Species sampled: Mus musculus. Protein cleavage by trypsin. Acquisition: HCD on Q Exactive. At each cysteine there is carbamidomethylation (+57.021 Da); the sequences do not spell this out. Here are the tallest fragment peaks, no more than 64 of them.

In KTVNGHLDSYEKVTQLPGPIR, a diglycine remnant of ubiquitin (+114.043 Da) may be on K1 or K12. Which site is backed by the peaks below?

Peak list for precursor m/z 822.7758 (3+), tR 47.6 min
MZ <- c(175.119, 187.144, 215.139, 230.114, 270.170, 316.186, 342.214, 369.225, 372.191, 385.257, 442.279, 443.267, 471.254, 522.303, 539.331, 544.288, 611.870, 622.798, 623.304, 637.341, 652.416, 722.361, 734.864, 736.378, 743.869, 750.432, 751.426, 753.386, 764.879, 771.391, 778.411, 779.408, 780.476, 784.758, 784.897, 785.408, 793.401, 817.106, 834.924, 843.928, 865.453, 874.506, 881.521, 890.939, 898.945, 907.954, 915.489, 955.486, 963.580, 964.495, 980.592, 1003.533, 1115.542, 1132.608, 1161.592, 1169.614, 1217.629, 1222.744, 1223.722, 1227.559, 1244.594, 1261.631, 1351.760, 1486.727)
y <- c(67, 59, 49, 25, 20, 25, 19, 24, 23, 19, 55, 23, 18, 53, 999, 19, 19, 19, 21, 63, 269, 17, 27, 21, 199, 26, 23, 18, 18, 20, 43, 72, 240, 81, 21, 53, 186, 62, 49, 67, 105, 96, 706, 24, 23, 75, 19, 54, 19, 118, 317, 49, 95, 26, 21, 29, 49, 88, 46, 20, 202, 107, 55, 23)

The site that agrees with b8 at 865.453, b10 at 1115.542 and b11 at 1244.594 is K12 and not K1. Modification site K12, peptide KTVNGHLDSYEK[GG]VTQLPGPIR.

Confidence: confident, 99%
Ion assignments: y1 = 175.119 | internal TQ = 230.114 | y5^2+ = 270.170 | internal K[GG]V = 342.214 | internal EK[GG] = 372.191 | y3 = 385.257 | y4 = 442.279 | b4 = 443.267 | internal EK[GG]V = 471.254 | y5-NH3 = 522.303 | y5 = 539.331 | y10^2+ = 611.870 | b11^2+ = 622.798 | b11^2+ 13C = 623.304 | b6 = 637.341 | y6 = 652.416 | b12-H2O^2+ = 734.864 | b12^2+ = 743.869 | b7 = 750.432 | y7 = 780.476 | b13-NH3^2+ = 784.897 | b13^2+ = 793.401 | parent-NH3^3+ = 817.106 | b14-H2O^2+ = 834.924 | b14^2+ = 843.928 | b8 = 865.453 | y8 = 881.521 | b15-H2O^2+ = 898.945 | b15^2+ = 907.954 | y15^2+ = 915.489 | b16-H2O^2+ = 955.486 | y9-NH3 = 963.580 | b16^2+ = 964.495 | y9 = 980.592 | y17-H2O^2+ = 1003.533 | b10 = 1115.542 | y20^2+ = 1169.614 | y10 = 1222.744 | b11-NH3 = 1227.559 | b11 = 1244.594 | y11 = 1351.760 | b12 = 1486.727